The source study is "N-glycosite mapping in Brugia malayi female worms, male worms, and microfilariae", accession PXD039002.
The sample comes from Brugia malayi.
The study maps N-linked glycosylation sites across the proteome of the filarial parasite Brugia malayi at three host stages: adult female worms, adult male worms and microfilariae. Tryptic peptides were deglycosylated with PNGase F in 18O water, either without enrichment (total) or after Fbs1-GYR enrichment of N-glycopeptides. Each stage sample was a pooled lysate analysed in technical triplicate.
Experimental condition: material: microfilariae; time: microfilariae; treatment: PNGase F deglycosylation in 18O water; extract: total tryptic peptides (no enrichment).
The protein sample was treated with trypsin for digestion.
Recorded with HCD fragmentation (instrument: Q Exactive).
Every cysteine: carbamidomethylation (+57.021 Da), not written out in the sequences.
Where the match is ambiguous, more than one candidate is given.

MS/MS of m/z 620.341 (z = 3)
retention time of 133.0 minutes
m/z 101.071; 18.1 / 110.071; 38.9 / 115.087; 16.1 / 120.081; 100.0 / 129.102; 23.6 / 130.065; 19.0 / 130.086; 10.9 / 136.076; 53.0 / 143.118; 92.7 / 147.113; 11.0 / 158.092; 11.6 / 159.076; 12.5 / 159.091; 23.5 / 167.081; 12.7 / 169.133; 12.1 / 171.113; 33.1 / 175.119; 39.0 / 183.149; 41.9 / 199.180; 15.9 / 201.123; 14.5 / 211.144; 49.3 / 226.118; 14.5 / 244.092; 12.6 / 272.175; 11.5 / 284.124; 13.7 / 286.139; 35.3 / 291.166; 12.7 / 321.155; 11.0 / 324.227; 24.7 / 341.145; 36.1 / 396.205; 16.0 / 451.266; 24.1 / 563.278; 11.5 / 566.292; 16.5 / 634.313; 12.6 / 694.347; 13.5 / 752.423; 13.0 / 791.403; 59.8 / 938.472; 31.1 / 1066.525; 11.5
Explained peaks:
- 120.081: immonium F
- 143.118: a2
- 791.403: y6
- 136.076: immonium Y
- 211.144: PL internal
- 183.149: PL-CO internal
- 175.119: y1
- 341.145: PQD internal
- 286.139: b3
- 171.113: b2
- 938.472: y7
- 324.227: PLL internal
- 451.266: y3
- 101.071: immonium Q
- 566.292: y4
- 396.205: y6 2+
- 226.118: PQ internal
- 284.124: DAP internal
- 694.347: y5
- 244.092: QD internal
- 158.092: y1-NH3
- 1066.525: y8
- 321.155: y2-NH3
First choice: GIDAPLLLQFPQDIYR
Estimated probability: 99%
Modified residues: none
Molecular formula: C87H135N21O24
Matched intensity: 74%
Bonds covered: 9 of 15
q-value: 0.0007
From protein: BMA-IMP-2 (bma-imp-2, A0A0H5SB48)
Location: 318-333
Species: Brugia malayi